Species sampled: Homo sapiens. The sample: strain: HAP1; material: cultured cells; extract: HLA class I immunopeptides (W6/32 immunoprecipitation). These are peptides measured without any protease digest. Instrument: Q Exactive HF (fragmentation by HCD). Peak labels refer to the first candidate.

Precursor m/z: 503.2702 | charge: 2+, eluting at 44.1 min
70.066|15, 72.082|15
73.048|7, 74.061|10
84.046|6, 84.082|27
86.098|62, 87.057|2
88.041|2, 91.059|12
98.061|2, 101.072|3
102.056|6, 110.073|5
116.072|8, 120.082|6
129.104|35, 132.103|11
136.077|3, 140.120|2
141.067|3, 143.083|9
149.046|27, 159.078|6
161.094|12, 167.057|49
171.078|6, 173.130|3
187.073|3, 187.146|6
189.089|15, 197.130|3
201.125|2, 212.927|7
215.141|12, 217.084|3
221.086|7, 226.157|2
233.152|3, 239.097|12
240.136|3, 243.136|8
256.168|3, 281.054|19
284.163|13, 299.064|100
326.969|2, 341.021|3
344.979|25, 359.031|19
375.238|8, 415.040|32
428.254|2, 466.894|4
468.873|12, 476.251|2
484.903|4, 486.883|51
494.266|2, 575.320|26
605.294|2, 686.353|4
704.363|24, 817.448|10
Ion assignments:
m/z 375.238: y3 +TRV
m/z 575.320: y5 +AE
m/z 704.363: y6 +E
m/z 817.448: y7 +L
m/z 189.089: b2 +ST
m/z 686.353: y6-H2O
m/z 171.078: b2-H2O
m/z 284.163: b3-H2O
m/z 161.094: a2
m/z 494.266: precursor-H2O^2+
m/z 72.082: immonium V
m/z 74.061: immonium T
m/z 84.046: immonium E-H2O
m/z 86.098: immonium L/I
m/z 102.056: immonium E
Putative peptide: STLEAETRV [high, 99%]
PTMs: none
Chemical formula: C41H72N12O17
Calculated monoisotopic mass: 1004.5138 Da
Share of listed intensity explained: 27%
Protein: Desmoplakin (DSP, P15924)
Residues the ladder does not order: S1-T2, A5-E6, T7-V9